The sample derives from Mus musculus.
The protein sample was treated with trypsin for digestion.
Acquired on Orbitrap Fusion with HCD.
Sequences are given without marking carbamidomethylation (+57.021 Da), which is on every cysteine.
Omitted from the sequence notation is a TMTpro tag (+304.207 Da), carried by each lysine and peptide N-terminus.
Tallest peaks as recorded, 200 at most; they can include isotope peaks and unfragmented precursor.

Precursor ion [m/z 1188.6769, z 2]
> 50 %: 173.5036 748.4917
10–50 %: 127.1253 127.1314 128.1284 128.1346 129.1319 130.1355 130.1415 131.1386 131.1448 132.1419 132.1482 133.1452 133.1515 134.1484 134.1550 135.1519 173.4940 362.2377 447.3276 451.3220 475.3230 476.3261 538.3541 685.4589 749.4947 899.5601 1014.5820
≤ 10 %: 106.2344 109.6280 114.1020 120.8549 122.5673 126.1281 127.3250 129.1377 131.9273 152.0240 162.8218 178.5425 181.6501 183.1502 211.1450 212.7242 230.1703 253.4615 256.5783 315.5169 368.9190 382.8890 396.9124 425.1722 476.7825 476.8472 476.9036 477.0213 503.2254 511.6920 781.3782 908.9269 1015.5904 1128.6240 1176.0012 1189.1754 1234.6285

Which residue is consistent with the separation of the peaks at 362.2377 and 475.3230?
Spacing 113.0853 -> leucine or isoleucine (L/I), residue mass 113.0841.

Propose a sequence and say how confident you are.
GLPLVDDGGWNTVPISK
Confidence: 0.99

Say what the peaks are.
126.13: reporter; 127.13: reporter; 127.13: reporter; 128.13: reporter; 128.13: reporter; 129.13: reporter; 129.14: reporter; 130.14: reporter; 130.14: reporter; 131.14: reporter; 131.14: reporter; 132.14: reporter; 132.15: reporter; 133.15: reporter; 133.15: reporter; 134.15: reporter; 134.16: reporter; 135.15: reporter; 183.15: int LP-CO; 211.15: int LP; 362.24: b1; 447.33: a2; 451.32: y1; 475.32: b2; 476.33: b2 iso1; 538.35: y2; 685.46: b4; 748.49: y4; 749.49: y4 iso1; 899.56: b6; 1014.58: b7; 1015.59: b7 iso1; 1128.62: b9

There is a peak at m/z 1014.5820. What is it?
The peak at m/z 1014.5820 is the ion b7, which here means the first 7 residues (GLPLVDD), charge 1+.

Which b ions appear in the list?
b1, b2, b4, b6, b7 and b9.